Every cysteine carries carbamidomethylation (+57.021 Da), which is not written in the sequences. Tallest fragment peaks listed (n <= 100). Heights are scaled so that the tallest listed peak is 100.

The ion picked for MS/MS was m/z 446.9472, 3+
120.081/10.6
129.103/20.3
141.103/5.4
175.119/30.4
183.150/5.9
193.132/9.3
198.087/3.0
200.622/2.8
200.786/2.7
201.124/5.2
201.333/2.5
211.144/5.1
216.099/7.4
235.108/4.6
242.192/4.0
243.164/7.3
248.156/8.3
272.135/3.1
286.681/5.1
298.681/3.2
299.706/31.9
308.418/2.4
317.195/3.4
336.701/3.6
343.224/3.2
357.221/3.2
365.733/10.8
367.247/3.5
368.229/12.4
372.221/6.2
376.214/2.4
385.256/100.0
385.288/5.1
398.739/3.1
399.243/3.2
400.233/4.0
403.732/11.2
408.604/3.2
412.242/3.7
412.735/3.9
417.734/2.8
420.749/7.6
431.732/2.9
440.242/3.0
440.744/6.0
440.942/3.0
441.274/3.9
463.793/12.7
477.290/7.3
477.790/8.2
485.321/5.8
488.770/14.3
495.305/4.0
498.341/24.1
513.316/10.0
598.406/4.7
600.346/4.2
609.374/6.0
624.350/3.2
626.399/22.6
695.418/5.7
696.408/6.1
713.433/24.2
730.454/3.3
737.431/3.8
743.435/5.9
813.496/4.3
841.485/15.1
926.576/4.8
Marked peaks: [(385.256, "y3+"), (175.119, "y1+"), (713.433, "b6+"), (498.341, "y4+"), (626.399, "b5+"), (841.485, "b7+"), (368.229, "y3-NH3+"), (513.316, "b4+"), (193.132, "y3++"), (248.156, "b4-H2O++"), (477.790, "b8++"), (216.099, "internal-SQ"), (696.408, "b6-NH3+"), (609.374, "b5-NH3+"), (183.150, "internal-IP-CO"), (485.321, "a4+"), (695.418, "b6-H2O+"), (201.124, "internal-LS"), (211.144, "internal-IP"), (598.406, "a5+"), (813.496, "a7+"), (400.233, "b3+"), (495.305, "b4-H2O+"), (441.274, "p-NH3+++"), (412.735, "b7-NH3++"), (412.242, "b7-H2O++"), (367.247, "y3-H2O+"), (357.221, "b6++"), (408.604, "y10+++"), (272.135, "b2+"), (440.942, "p-H2O+++"), (198.087, "internal-SQ-H2O"), (200.622, "b3++")]
Top hit: DRKILSQIPLR (confidence 0.99)
Modified residues: none | Calculated monoisotopic mass: 1337.8143 Da | Mass error: +4.1 ppm | Species: Trichoplusia ni | Observed mass: 1337.820 Da

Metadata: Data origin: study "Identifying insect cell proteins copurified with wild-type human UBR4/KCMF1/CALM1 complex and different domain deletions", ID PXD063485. Sample species: Trichoplusia ni. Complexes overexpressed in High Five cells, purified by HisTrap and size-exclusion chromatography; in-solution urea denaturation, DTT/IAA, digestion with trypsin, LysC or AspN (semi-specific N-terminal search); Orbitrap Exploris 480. Digestion enzyme: Asp-N. Instrument = Orbitrap Exploris 480; fragmentation = HCD.